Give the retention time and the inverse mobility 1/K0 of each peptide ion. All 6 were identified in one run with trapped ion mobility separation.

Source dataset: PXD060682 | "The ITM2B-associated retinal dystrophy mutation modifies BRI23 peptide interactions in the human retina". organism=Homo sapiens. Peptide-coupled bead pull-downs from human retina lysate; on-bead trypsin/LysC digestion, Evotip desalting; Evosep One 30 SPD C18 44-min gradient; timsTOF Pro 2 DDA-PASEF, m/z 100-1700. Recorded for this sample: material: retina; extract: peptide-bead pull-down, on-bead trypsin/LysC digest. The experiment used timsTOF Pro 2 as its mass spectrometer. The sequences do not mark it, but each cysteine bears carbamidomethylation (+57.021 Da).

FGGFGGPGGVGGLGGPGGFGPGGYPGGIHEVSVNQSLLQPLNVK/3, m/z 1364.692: 41.7 min, 1/K0 1.200
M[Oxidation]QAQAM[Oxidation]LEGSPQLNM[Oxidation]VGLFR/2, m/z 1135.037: 34.1 min, 1/K0 1.234
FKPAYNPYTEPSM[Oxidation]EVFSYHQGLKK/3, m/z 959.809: 25.9 min, 1/K0 1.152
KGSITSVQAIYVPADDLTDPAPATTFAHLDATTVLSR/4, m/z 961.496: 39.4 min, 1/K0 1.025
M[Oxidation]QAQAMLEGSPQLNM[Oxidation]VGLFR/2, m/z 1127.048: 36.5 min, 1/K0 1.232
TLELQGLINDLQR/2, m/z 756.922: 41.6 min, 1/K0 1.037